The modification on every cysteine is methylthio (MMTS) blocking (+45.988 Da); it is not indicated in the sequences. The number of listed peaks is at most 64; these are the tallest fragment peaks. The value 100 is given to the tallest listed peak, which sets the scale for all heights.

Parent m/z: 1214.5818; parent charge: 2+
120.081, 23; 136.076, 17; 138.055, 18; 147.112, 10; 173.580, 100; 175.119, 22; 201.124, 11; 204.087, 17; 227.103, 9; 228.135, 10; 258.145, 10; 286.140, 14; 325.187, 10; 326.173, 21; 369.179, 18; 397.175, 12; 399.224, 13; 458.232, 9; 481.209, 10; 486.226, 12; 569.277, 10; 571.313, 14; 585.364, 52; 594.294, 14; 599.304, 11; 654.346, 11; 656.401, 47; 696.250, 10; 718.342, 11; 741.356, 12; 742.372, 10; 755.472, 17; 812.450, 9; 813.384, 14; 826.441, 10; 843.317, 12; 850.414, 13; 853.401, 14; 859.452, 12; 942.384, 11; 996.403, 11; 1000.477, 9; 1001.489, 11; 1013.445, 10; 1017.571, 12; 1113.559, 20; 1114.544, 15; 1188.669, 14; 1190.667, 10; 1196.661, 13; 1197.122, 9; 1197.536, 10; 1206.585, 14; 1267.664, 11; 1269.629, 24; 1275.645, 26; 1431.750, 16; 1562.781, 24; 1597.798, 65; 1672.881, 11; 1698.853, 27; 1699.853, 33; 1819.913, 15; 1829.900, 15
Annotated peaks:
ion	m/z
y1 +K	147.112
y5	585.364
y6 +A	656.401
y7 +V	755.472
y11	1188.669
y14 +PCY	1597.798
y15 +T	1698.853
y16 +M	1829.900
y20^2	1114.544
b5	486.226
b6 +L	599.304
b8-18	813.384
a6	571.313
internal N[Deamidated]GL	286.140
internal PEV	326.173
internal N[Deamidated]GLL	399.224
internal PCYTAN	696.250
immonium F	120.081
immonium Y	136.076
y15 M+1	1699.853
Proposed peptides:
* AEN[Deamidated]GLLMTPCYTANFVAPEVLK	0.85
* something else	0.15
PTMs: deamidation on N3 | Elemental formula: C108H170N24O33S3 | Theoretical neutral mass: 2427.1524 Da | Mass error: -1.4 ppm | Neutral mass: 2427.149 Da | Order not shown by the fragments: A1-E2, N3-L5, P9-Y11, T12-F15, P18-L21

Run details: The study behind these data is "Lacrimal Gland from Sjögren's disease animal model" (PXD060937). Source organism: Mus musculus. The study compares the lacrimal gland proteome of a mouse model of Sjögren's disease and aqueous-deficient dry eye with wild-type control mice. Lacrimal glands from 38-week-old male NOD-derived NOR/LtJ mice and age- and sex-matched BALB/c controls were analysed by label-free quantitative proteomics. Lacrimal glands lysed in 8 M urea buffer, sonicated; 200 µg protein digested with trypsin/Lys-C on S-Trap; nanoLC (C18, 120 min gradient) on Orbitrap Fusion, DDA top-20 HCD, label-free quantitation. The sample: material: lacrimal gland; strain: NOR/LtJ (NOD-derived); health: Sjögren's disease model (dry eye); time: 38 weeks of age; extract: urea lysate, S-Trap tryptic digest. The peptides result from digestion with trypsin. Mass spectrometer: Orbitrap Fusion ETD. Fragmentation method: HCD.